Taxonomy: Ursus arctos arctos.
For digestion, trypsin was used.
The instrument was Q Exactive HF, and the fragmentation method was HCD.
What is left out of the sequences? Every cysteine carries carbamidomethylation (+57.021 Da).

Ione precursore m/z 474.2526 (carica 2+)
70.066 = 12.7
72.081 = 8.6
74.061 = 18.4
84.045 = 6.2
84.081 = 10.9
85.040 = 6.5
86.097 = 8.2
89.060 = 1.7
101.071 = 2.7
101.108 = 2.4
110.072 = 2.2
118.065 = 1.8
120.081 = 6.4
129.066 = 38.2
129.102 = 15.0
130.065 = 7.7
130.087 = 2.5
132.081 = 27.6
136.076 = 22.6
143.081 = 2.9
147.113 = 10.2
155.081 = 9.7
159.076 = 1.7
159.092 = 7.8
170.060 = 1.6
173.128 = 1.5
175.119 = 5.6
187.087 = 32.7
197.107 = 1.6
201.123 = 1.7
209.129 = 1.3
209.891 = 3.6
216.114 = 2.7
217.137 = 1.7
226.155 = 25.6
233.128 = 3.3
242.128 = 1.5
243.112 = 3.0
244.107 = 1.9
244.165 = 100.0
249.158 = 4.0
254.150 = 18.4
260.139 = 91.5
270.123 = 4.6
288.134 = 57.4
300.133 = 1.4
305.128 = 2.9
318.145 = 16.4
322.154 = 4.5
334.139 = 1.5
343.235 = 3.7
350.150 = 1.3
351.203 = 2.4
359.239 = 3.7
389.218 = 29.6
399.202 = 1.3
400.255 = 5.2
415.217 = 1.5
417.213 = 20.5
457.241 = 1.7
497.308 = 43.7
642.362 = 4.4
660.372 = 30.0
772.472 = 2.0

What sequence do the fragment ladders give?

Precursor (2+) at m/z 474.2526: neutral mass 946.491 Da.

y series (read from the C-terminus; start 19.018, water plus a proton):
y1 147.113: +128.095 = K
y2 244.165: +97.052 = P
y3 343.235: +99.070 = V
y4 400.255: +57.020 = G
y5 497.308: +97.053 = P
y6 660.372: +163.064 = Y
Last y ion to MH+: 287.13 = a gap that may be M + R, or T + W (this step gives no order)

So far the sequence reads <gap 287.13>YPGVPK, with masses in place of the unread parts.

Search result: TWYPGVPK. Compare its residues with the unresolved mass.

The gap of 287.13 is TW, calculated 287.127.
Peptide mass: 946.491 Da (calculated).

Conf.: very strong
Fragment matches: [(147.113, "y1+"), (244.165, "y2+"), (343.235, "y3+"), (400.255, "y4+"), (497.308, "y5+"), (249.158, "y5++"), (660.372, "y6+"), (288.134, "b2+"), (129.102, "y1-H2O+"), (130.087, "y1-NH3+"), (226.155, "y2-H2O+"), (415.217, "y7-NH3++"), (270.123, "b2-H2O+"), (74.061, "a1+"), (260.139, "a2+"), (155.081, "internal PG"), (254.150, "internal PGV"), (318.145, "internal YPG"), (322.154, "internal WY-CO"), (350.150, "internal WY"), (351.203, "internal PGVP"), (417.213, "internal YPGV"), (70.066, "immonium P"), (72.081, "immonium V"), (84.081, "immonium K-NH3"), (101.108, "immonium K"), (136.076, "immonium Y"), (159.092, "immonium W")]